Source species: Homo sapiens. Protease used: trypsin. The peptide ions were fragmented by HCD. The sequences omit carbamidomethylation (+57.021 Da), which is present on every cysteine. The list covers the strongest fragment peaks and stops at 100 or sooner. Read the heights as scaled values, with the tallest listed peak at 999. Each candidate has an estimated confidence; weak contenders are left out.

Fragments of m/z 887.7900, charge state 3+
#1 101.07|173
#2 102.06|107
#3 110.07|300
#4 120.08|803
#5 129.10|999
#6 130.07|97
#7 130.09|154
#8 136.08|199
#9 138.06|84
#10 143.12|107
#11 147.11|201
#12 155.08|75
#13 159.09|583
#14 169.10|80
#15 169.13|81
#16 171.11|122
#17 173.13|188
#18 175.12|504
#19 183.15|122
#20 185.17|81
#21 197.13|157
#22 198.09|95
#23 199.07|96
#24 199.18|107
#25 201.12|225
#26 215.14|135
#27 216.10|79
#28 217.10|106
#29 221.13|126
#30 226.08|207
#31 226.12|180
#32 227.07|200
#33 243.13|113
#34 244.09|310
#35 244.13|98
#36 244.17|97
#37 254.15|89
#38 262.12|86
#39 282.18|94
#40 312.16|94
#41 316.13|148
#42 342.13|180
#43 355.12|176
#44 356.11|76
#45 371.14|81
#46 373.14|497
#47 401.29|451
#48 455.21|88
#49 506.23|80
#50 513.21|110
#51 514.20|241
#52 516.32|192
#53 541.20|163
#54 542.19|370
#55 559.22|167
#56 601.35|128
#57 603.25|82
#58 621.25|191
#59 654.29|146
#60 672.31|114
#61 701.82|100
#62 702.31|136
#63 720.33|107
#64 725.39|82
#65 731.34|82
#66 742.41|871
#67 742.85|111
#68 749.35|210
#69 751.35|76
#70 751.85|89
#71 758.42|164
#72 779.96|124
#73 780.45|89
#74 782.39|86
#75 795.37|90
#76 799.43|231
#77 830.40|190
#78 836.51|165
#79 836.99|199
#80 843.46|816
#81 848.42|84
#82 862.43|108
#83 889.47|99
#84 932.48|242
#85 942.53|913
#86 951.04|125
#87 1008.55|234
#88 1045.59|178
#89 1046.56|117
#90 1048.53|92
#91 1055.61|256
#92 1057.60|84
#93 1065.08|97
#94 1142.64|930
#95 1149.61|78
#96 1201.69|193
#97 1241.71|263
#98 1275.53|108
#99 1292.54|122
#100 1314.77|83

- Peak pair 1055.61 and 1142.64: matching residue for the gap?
  Observed difference: 87.03. Matching residue: serine (S). Residue mass: 87.03.

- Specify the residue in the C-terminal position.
  R (arginine).

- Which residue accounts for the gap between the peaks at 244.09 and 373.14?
  A gap of 129.05 fits glutamate (E), residue mass 129.04.

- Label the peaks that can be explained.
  [(175.12, "y(1) +R"), (401.29, "y(3) +IL"), (516.32, "y(4) +D"), (742.41, "y(6) +PE"), (843.46, "y(7) +T"), (942.53, "y(8) +V"), (1055.61, "y(9) +I"), (1142.64, "y(10) +S"), (1241.71, "y(11) +V"), (244.09, "b(2) +QD"), (373.14, "b(3) +E"), (559.22, "b(4) +W"), (1292.54, "b(10)"), (725.39, "y(6)-NH3"), (226.08, "b(2)-H2O"), (227.07, "b(2)-NH3"), (355.12, "b(3)-H2O"), (356.11, "b(3)-NH3"), (541.20, "b(4)-H2O"), (542.19, "b(4)-NH3"), (654.29, "b(5)-H2O"), (782.39, "b(6)-H2O"), (1275.53, "b(10)-NH3"), (701.82, "b(11)-H2O++"), (702.31, "b(11)-NH3++"), (751.35, "b(12)-H2O++"), (751.85, "b(12)-NH3++"), (101.07, "a(1)"), (216.10, "a(2)"), (173.13, "int(SI-CO)"), (201.12, "int(SI)"), (244.13, "int(DK)"), (316.13, "int(EW)"), (342.13, "int(PED)"), (455.21, "int(PEDI)"), (506.23, "int(KFDD)"), (102.06, "imm(E)"), (120.08, "imm(F)"), (159.09, "imm(W)")]

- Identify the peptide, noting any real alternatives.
  QDEWIKFDDDKVSIVTPEDILR
ID confidence: 99%

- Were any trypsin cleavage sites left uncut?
  2, namely after K6 and K11.

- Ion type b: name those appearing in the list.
  b2, b3, b4 and b10.

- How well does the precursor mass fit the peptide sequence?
  By calculation the m/z is 887.7851, which means an error of +5.6 ppm.

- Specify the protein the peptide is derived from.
  Ubiquitin carboxyl-terminal hydrolase 14 (USP14, P54578), residues 444 to 465.